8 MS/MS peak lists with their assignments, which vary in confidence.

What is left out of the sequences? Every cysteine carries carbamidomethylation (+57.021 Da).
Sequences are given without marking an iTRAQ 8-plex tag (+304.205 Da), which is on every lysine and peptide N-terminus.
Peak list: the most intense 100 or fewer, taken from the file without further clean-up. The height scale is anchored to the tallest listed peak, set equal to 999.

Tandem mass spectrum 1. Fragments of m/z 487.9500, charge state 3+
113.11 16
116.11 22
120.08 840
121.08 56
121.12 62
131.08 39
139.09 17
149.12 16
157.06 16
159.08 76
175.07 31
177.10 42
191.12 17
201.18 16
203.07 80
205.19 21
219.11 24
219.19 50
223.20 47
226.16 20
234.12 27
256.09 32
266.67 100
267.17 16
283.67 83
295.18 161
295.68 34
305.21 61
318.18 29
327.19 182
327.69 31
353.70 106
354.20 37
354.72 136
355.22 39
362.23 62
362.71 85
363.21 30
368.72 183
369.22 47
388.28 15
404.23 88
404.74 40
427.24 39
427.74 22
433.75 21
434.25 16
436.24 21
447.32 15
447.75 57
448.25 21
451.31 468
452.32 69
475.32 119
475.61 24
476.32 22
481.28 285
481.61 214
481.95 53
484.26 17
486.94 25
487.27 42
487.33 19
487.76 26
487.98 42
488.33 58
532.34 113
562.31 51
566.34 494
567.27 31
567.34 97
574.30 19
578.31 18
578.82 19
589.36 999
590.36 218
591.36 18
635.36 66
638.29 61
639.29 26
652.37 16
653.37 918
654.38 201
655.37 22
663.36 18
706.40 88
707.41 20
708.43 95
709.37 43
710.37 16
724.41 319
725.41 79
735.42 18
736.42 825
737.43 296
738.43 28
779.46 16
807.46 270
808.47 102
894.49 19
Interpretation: GLGGFASDK picked at isotope +2, probability 0.99
Calculated monoisotopic mass: 1458.8292 Da; Intensity explained: 74%; Precursor neutral mass: 1460.828 Da (M+2 peak); Residues whose order the peaks leave open: none
Ion assignments: 589.36 b4, 653.37 y3, 736.42 b5, 566.34 y2, 451.31 y1, 724.41 y4, 737.43 b5 iso1, 481.28 p-H2O^3+, 807.46 b6, 590.36 b4 iso1, 481.61 p-H2O^3+ iso1, 654.38 y3 iso1, 327.19 y3^2+, 475.32 b2, 532.34 b3, 353.70 y4-H2O^2+, 808.47 b6 iso1, 567.34 y2 iso1, 708.43 a5, 706.40 y4-H2O, 362.71 y4^2+, 283.67 y2^2+, 203.07 internal SD, 725.41 y4 iso1, 159.08 internal AS, 452.32 y1 iso1, 635.36 y3-H2O, 362.23 b1, 121.12 tag reporter, 305.21 whole tag, 481.95 p-H2O^3+ iso2, 427.24 y5-H2O^2+, 131.08 internal AS-CO, 354.20 y4-H2O^2+ iso1, 327.69 y3^2+ iso1, 175.07 internal SD-CO, 363.21 y4^2+ iso1, 318.18 y3-H2O^2+, 738.43 b5 iso2, 219.11 internal FA, 427.74 y5-H2O^2+ iso1, 476.32 b2 iso1, 116.11 tag reporter, 436.24 y5^2+, 707.41 y4-H2O iso1, 226.16 y1^2+, 894.49 b7, 591.36 b4 iso2, 484.26 y7-H2O^2+, 191.12 internal FA-CO, 113.11 tag reporter, 779.46 a6, 447.32 a2

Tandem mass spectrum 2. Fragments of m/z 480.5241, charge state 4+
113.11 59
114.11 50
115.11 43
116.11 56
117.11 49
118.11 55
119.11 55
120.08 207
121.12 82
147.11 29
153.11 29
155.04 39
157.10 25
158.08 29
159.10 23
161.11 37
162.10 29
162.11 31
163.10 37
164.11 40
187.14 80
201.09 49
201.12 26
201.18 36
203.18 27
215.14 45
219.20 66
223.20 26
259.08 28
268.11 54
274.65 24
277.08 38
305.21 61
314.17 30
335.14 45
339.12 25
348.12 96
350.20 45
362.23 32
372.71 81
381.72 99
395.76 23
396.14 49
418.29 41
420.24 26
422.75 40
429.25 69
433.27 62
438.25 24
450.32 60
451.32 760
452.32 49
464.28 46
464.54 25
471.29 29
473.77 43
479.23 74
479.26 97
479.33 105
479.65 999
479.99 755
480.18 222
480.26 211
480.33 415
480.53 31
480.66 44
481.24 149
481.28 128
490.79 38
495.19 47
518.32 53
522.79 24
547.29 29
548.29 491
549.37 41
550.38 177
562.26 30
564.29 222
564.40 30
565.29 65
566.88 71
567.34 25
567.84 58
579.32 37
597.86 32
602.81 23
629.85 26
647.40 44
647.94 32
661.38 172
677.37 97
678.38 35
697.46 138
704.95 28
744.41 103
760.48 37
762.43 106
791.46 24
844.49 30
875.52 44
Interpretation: GADITIAQ(deam)M(ox)FVK, probability 0.80; or GADITIAQM(ox)FVK picked at isotope +1, probability 0.10
Precursor neutral mass: 1918.067 Da
Ion assignments for the first candidate: 451.32 y1, 548.29 b3, 550.38 y2, 661.38 b4, 697.46 y3, 762.43 b5, 744.41 b5-H2O, 348.12 internal AQ(deam)M(ox), 121.12 tag reporter, 187.14 internal IT-CO, 433.27 b2, 305.21 whole tag, 113.11 tag reporter, 116.11 tag reporter, 119.11 tag reporter, 118.11 tag reporter, 114.11 tag reporter, 201.09 internal AQ(deam), 117.11 tag reporter, 495.19 internal AQ(deam)M(ox)F, 215.14 internal IT, 875.52 b6, 115.11 tag reporter, 422.75 y4^2+, 490.79 y6-CH4SO^2+, 277.08 internal Q(deam)M(ox), 579.32 y7^2+, 597.86 y8-CH4SO^2+, 362.23 b1, 314.17 internal IAQ(deam), 844.49 y4, 629.85 y8^2+, 522.79 y6^2+

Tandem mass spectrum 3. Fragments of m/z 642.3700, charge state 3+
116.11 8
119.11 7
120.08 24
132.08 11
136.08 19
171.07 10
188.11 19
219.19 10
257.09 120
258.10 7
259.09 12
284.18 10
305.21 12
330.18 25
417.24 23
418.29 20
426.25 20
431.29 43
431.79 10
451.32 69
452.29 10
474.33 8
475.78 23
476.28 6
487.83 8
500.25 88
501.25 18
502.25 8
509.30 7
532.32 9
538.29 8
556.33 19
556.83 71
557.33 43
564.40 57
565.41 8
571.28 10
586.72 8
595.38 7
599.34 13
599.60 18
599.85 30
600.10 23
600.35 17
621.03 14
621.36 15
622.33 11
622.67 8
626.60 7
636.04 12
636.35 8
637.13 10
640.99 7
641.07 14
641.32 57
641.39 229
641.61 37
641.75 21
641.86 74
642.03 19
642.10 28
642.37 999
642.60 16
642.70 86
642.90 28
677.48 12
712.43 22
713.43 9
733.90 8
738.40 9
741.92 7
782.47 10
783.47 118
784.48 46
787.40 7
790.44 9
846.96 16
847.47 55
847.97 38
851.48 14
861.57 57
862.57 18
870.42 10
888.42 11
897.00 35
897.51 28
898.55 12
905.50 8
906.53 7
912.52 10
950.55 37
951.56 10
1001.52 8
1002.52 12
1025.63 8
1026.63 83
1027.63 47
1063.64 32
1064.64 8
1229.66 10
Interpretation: unassigned
Precursor neutral mass: 1924.088 Da

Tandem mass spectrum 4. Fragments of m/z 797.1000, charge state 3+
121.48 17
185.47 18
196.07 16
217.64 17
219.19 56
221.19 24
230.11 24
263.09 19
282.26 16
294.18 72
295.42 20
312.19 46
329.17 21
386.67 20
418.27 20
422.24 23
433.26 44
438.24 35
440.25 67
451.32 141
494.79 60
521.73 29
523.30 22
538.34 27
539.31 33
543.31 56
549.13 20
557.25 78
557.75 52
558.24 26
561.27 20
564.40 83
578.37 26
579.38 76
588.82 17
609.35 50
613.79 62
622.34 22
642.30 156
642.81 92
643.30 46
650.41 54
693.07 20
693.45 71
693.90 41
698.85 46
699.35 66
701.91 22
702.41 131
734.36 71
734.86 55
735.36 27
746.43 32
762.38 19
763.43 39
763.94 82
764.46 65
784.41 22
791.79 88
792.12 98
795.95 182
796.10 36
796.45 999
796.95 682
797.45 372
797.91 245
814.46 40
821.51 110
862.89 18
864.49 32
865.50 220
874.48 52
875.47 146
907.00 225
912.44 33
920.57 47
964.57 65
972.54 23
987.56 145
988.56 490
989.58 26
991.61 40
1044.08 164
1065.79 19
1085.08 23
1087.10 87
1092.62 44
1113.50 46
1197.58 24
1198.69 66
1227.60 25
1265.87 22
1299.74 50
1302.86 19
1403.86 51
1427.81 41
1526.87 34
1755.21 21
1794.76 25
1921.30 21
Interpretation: GCTNM(ox)SAALGLAVQELK picked at isotope +2, probability 0.90
Calculated monoisotopic mass: 2386.2810 Da; Intensity explained: 8%; Precursor neutral mass: 2388.278 Da (M+2 peak); Residues whose order the peaks leave open: G1-A8, L9-L11
Ion assignments: 451.32 y1, 821.51 y4, 564.40 y2, 693.45 y3, 874.48 y14-NH3^2+, 920.57 y5, 1113.50 b8, 991.61 y6

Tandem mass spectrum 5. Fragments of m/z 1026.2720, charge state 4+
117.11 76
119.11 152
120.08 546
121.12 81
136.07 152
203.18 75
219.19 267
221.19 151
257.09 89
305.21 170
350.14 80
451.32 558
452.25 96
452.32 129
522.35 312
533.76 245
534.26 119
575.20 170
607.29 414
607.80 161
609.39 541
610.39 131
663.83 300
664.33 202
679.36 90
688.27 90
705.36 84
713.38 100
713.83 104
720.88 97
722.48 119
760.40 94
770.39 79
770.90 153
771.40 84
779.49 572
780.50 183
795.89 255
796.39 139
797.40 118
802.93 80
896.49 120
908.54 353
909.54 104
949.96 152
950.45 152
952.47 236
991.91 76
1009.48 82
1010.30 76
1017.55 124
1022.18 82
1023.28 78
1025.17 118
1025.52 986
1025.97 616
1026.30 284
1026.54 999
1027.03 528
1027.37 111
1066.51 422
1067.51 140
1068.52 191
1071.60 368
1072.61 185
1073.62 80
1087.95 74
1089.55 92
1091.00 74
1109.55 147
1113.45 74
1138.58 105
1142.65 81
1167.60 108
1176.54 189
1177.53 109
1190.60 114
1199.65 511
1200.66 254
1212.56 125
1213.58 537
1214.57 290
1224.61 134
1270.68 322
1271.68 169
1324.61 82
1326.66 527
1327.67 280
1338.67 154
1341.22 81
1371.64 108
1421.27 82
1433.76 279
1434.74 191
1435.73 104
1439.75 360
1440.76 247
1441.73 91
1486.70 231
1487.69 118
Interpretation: M(ox)INSGEGGFLLTDNEDIAAQTAVYAGAYEGLSAK picked at isotope +1, probability 0.85; or M(ox)INSGEGGFLLTDN(deam)EDIAAQTAVYAGAYEGLSAK, probability 0.10
Calculated monoisotopic mass: 4100.0510 Da; Intensity explained: 44%; Precursor neutral mass: 4101.059 Da (M+1 peak); Residues whose order the peaks leave open: I2-E6, T12-V23
Ion assignments for the first candidate: 779.49 y5, 451.32 y1, 609.39 y3, 1213.58 b9, 1326.66 b10, 1199.65 y9, 1066.51 b8, 1071.60 y7, 1439.75 b11, 908.54 y6, 1270.68 y10, 522.35 y2, 1214.57 b9 iso1, 1327.67 b10 iso1, 1433.76 y11, 1200.66 y9 iso1, 1440.76 b11 iso1, 952.47 b6, 1072.61 y7 iso1, 780.50 y5 iso1, 1271.68 y10 iso1, 136.07 imm Y, 119.11 tag reporter, 1067.51 b8 iso1, 610.39 y3 iso1, 452.32 y1 iso1, 722.48 y4, 909.54 y6 iso1, 1435.73 y25-H2O^2+, 452.25 b1, 1009.48 b7, 1142.65 y8, 121.12 tag reporter, 1073.62 y7 iso2, 117.11 tag reporter

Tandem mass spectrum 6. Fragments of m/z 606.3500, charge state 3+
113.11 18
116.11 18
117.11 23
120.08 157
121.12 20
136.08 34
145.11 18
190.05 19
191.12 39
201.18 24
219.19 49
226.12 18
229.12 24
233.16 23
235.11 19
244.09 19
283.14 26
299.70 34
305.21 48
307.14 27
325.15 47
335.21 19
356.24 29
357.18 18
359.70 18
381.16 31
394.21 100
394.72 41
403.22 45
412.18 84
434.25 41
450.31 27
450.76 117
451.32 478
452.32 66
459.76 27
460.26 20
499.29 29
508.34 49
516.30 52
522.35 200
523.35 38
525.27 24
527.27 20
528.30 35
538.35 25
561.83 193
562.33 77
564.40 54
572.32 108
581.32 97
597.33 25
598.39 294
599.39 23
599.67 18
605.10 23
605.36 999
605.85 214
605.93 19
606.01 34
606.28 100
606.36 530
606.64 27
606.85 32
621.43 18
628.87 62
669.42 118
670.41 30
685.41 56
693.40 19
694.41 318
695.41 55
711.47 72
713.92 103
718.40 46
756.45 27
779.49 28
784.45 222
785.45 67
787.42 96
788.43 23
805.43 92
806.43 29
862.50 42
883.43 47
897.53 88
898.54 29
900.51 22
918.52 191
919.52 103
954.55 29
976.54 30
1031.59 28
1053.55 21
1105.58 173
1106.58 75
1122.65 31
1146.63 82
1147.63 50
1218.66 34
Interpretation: EGNLSLIDFAK picked at isotope +2, probability 0.98
Calculated monoisotopic mass: 1814.0399 Da; Intensity explained: 28%; Precursor neutral mass: 1816.028 Da (M+2 peak); Residues whose order the peaks leave open: G2-L4
Ion assignments: 451.32 y1, 784.45 y4, 522.35 y2, 918.52 b6, 669.42 y3, 787.42 b5-H2O, 805.43 b5, 897.53 y5, 1146.63 b8, 785.45 y4 iso1, 452.32 y1 iso1, 1147.63 b8 iso1, 305.21 whole tag, 718.40 b4, 434.25 b1, 523.35 y2 iso1, 898.54 y5 iso1, 806.43 b5 iso1, 1031.59 b7, 788.43 b5-H2O iso1, 117.11 tag reporter, 900.51 b6-H2O, 121.12 tag reporter, 335.21 y3^2+, 113.11 tag reporter, 116.11 tag reporter
Probable second peptide in the scan: EFIPAGGELFK (3+), giving 581.32 b2, 598.39 y2, 694.41 b3, 711.47 y3, 862.50 b5, 919.52 b6, 954.55 y6, 1105.58 b8, 1122.65 y8, 1218.66 b9

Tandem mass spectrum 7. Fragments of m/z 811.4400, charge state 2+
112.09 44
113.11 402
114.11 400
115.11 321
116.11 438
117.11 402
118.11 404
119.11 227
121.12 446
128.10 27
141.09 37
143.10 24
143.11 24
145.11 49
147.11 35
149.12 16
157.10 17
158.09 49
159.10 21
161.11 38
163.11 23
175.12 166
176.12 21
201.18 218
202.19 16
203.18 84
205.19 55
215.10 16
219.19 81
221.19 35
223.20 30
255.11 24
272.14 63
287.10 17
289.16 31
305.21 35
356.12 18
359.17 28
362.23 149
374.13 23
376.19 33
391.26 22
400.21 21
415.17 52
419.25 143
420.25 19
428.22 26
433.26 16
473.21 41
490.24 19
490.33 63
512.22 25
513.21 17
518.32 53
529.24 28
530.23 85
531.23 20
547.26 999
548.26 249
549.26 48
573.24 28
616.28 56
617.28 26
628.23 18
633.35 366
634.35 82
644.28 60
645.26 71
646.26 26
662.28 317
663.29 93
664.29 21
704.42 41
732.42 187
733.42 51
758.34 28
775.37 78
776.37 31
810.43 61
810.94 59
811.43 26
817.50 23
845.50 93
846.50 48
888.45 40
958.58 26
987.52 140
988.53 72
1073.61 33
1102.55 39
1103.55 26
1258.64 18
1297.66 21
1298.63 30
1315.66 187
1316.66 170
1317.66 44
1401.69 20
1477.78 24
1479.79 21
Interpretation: GGVDVILN(deam)GNSNR picked at isotope +2, probability 0.90
Calculated monoisotopic mass: 1618.8582 Da; Intensity explained: 80%; Precursor neutral mass: 1620.865 Da (M+2 peak); Residues whose order the peaks leave open: none
Ion assignments: 547.26 y5, 121.12 tag reporter, 116.11 tag reporter, 118.11 tag reporter, 113.11 tag reporter, 117.11 tag reporter, 114.11 tag reporter, 633.35 b4, 115.11 tag reporter, 662.28 y6, 548.26 y5 iso1, 119.11 tag reporter, 732.42 b5, 175.12 y1, 362.23 b1, 419.25 b2, 987.52 y9, 845.50 b6, 663.29 y6 iso1, 530.23 y5-NH3, 634.35 b4 iso1, 775.37 y7, 988.53 y9 iso1, 645.26 y6-NH3, 272.14 y2-NH3, 490.33 a3, 644.28 y6-H2O, 518.32 b3, 733.42 b5 iso1, 158.09 y1-NH3, 846.50 b6 iso1, 549.26 y5 iso2, 112.09 imm R-NH3, 704.42 a5, 473.21 y4-NH3, 888.45 y8, 1102.55 y10, 1073.61 b8, 376.19 y3, 776.37 y7 iso1, 289.16 y2, 529.24 y5-H2O, 758.34 y7-NH3, 359.17 y3-NH3, 958.58 b7, 646.26 y6-NH3 iso1, 1103.55 y10 iso1, 374.13 internal N(deam)GNS, 817.50 a6, 391.26 a2, 176.12 y1 iso1, 664.29 y6 iso2, 531.23 y5-NH3 iso1, 420.25 b2 iso1, 490.24 y4, 1258.64 y12, 287.10 internal N(deam)GN, 157.10 internal GV, 215.10 internal VD

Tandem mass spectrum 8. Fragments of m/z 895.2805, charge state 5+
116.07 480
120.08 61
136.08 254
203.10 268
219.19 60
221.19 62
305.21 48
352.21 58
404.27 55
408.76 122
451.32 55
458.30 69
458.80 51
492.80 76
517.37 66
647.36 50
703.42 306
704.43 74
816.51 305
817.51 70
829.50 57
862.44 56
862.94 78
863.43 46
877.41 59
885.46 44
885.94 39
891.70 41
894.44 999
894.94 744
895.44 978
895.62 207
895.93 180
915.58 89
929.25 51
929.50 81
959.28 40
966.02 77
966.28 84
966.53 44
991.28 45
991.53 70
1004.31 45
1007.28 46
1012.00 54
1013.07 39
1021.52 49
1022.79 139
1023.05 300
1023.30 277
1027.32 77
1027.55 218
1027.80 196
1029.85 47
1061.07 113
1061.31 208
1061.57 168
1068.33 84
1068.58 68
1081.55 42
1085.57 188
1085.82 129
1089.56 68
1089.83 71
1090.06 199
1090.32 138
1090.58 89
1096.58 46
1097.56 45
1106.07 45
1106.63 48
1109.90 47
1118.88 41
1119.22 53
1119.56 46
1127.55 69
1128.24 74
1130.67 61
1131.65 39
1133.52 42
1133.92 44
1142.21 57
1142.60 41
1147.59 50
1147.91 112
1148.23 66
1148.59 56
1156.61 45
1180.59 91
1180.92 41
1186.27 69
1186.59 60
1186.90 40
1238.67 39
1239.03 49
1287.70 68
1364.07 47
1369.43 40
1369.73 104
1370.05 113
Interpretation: VLADIVSAGYVLTEDAEKKM(ox)HEIAEAFTSGYSP picked at isotope +2, probability 0.55
Precursor neutral mass: 4471.366 Da (M+2 peak)
Ion assignments: 703.42 b4, 816.51 b5, 203.10 y2, 136.08 imm Y, 915.58 b6, 704.43 b4 iso1, 817.51 b5 iso1, 517.37 b2, 1130.67 b9, 404.27 b1, 305.21 whole tag

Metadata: The sample was sourced from Phaeodactylum tricornutum. Cleavage enzyme: trypsin. Mass spectrometer: LTQ Orbitrap Velos.